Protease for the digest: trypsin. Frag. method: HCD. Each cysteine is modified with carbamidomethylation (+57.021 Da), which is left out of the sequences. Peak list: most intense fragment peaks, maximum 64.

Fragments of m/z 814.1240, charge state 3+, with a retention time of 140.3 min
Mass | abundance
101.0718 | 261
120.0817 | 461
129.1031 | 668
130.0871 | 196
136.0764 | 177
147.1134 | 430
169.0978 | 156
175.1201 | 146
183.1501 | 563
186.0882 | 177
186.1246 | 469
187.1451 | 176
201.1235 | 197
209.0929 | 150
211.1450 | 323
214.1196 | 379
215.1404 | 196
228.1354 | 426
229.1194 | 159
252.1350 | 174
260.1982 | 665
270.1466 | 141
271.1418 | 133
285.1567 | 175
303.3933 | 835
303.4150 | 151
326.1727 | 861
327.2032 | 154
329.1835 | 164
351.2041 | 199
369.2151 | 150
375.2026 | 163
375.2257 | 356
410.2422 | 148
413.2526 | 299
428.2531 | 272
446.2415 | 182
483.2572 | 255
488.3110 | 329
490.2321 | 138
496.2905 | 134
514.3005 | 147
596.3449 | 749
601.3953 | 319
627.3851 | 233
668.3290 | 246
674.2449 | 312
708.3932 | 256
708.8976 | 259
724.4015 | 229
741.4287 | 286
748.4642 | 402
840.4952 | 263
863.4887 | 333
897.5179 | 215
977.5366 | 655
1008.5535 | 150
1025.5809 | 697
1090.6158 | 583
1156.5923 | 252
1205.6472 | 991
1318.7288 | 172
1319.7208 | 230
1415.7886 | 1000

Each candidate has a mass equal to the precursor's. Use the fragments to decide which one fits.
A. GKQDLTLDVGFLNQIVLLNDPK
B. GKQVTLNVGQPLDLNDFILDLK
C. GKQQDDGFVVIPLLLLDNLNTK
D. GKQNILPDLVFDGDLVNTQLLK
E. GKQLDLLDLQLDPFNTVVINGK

B. b and y ions matched in the spectrum: 2 for A, 21 for B, 3 for C, 4 for D and 3 for E.

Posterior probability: 99%
Explained peaks: 101.07 (Q immonium) | 120.08 (F immonium) | 129.10 (y1-H2O) | 130.09 (y1-NH3) | 147.11 (y1) | 169.10 (b2-NH3) | 183.15 (int(PL-CO)) | 186.09 (int(GQ)) | 186.12 (b2) | 187.15 (int(TL-CO)) | 201.12 (int(VT)) | 211.15 (int(PL)) | 214.12 (int(NV)) | 215.14 (int(TL)) | 228.14 (int(QV)) | 229.12 (int(LD)) | 260.20 (y2) | 271.14 (int(NVG)) | 285.16 (int(VGQ)) | 326.17 (int(PLD)) | 327.20 (int(LNV)) | 329.18 (int(QVT)) | 375.23 (y3) | 413.25 (b4) | 428.25 (int(VTLN)) | 488.31 (y4) | 490.23 (int(LNDF)) | 496.29 (b5-H2O) | 514.30 (b5) | 601.40 (y5) | 627.39 (b6) | 668.33 (int(PLDLND)) | 708.39 (y12^2) | 708.90 (y12^2 isotope) | 724.40 (b7-NH3) | 741.43 (b7) | 748.46 (y6) | 840.50 (b8) | 863.49 (y7) | 897.52 (b9) | 977.54 (y8) | 1008.55 (b10-NH3) | 1025.58 (b10) | 1090.62 (y9) | 1205.65 (y10) | 1318.73 (y11) | 1319.72 (y11 isotope) | 1415.79 (y12)